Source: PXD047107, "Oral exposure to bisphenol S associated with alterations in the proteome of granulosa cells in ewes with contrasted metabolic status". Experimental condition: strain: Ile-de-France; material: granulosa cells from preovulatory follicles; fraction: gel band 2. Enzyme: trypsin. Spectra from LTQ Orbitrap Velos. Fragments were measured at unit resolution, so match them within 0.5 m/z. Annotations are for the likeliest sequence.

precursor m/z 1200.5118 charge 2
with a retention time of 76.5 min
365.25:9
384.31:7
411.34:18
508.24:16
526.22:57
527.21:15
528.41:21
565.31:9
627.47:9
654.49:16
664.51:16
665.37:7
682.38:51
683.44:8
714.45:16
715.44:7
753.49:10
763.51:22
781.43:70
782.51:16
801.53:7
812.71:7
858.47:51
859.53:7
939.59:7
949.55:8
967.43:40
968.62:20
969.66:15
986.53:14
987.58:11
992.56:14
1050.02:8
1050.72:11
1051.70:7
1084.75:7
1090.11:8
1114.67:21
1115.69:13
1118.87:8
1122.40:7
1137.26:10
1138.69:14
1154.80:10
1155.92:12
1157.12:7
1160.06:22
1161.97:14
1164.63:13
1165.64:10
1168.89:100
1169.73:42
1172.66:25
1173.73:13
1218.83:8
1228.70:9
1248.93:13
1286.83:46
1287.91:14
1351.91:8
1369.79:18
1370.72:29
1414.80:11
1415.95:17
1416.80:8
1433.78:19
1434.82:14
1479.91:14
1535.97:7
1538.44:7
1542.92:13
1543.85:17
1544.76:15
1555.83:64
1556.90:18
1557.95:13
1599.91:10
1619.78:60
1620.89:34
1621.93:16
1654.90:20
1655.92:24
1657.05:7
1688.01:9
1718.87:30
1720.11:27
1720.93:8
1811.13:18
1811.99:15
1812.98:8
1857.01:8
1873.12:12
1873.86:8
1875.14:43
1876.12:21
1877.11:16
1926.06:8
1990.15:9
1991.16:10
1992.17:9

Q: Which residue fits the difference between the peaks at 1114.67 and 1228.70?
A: Measured gap 114.03 versus residue mass 114.04: a match to asparagine (N).

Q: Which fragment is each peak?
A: y3+ +SMK 365.25, y4+ +Y 528.41, y5+ +W 714.45, y6+ +S 801.53, y7+ +G 858.47, y8+ +Q 986.53, y9+ +W 1172.66, y10+ +N 1286.83, y11+ +M(ox) 1433.78, y12+ +W 1619.78, y13+ +V 1718.87, y15+ +GV 1875.14, b4+ 411.34, b5+ +D 526.22, b7+ +GV 682.38, b8+ +V 781.43, b9+ +W 967.43, b10+ +M(ox) 1114.67, b11+ +N 1228.70, b12+ +W 1414.80, b14+ +QG 1599.91, y15-H2O+ 1857.01, b5-H2O+ 508.24, b6-H2O+ 565.31, b8-H2O+ 763.51, b9-H2O+ 949.55, a7+ 654.49, a8+ 753.49, a9+ 939.59, b5+ isotope 527.21, b7+ isotope 683.44, y5+ isotope 715.44, b8+ isotope 782.51, y7+ isotope 859.53, b9+ isotope 968.62, b10+ isotope 1115.69, y9+ isotope 1173.73, y10+ isotope 1287.91, y11+ isotope 1434.82, y12+ isotope 1620.89, y15+ isotope 1876.12

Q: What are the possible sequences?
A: HGTDDGVVWM(ox)NWQGSWYSMK, probability 99%

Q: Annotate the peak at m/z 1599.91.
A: The signal at m/z 1599.91 is annotated b14+: the first 14 residues (HGTDDGVVWMNWQG), charge 1+.